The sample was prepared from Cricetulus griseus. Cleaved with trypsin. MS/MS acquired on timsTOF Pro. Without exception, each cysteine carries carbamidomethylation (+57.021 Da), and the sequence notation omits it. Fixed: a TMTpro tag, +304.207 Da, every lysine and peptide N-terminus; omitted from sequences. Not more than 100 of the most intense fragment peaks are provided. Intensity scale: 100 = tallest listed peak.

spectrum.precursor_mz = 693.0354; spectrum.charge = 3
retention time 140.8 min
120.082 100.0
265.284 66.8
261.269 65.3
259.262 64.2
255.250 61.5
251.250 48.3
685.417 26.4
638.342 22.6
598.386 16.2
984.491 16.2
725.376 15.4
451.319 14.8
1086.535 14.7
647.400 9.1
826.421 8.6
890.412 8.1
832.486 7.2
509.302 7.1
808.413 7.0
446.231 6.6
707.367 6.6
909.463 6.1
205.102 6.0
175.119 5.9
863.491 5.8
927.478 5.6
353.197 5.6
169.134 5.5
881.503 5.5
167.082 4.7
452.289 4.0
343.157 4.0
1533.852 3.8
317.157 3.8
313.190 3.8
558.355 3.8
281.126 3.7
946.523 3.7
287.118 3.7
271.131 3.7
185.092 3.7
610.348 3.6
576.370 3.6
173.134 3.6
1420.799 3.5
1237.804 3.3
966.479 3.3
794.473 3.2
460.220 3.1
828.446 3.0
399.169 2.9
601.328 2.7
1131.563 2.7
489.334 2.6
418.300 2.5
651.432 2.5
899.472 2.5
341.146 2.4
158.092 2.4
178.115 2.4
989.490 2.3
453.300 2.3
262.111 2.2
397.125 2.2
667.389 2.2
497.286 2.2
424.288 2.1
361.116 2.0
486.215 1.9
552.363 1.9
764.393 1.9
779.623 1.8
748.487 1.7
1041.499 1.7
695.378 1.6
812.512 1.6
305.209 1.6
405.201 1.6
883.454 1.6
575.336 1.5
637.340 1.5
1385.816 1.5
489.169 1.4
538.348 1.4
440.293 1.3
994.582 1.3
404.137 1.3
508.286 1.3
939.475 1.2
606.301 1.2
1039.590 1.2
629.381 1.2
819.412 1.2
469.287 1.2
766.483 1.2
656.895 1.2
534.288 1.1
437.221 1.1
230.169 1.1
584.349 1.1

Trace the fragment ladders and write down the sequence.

Precursor: m/z 693.0354; charge: 3+; neutral mass: 2076.084 Da.

Reading from the C-terminal end, the y series starts at water plus a proton (19.018):
y1 451.319: +432.301 = K(+304.21)
y2 598.386: +147.067 = F
y3 685.417: +87.031 = S
y4 832.486: +147.069 = F
y5 946.523: +114.037 = N
Remainder from the last y ion to MH+: 1130.57 = unidentified residues

The b ladder begins at 1.007 (a proton) and is read from the N-terminus:
b2 509.302: +508.295 = maybe F + G, after taking off the terminal +304.21; order not shown
b3 638.342: +129.040 = E
b4 725.376: +87.034 = S
b5 826.421: +101.045 = T
b6 927.478: +101.057 = T
b7 984.491: +57.013 = G
b8 1131.563: +147.072 = F

From these steps alone: <508.295>ESTTGFNFSFK.

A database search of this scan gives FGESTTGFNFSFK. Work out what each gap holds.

[TMTpro]-FG weighs 508.297, for the gap of 508.295.
Total: 2076.081 Da calculated, 2076.084 Da from the precursor.

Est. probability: 99%
Identified fragments:
- F immonium, 120.082
- a(1), 424.288
- y(1), 451.319
- b(2), 509.302
- y(2), 598.386
- a(3), 610.348
- b(3), 638.342
- y(3), 685.417
- b(4)-H2O, 707.367
- b(4), 725.376
- b(5)-H2O, 808.413
- b(5), 826.421
- y(4), 832.486
- a(6), 899.472
- b(6)-H2O, 909.463
- b(6), 927.478
- y(5), 946.523
- b(7)-H2O, 966.479
- b(7), 984.491
- b(8), 1131.563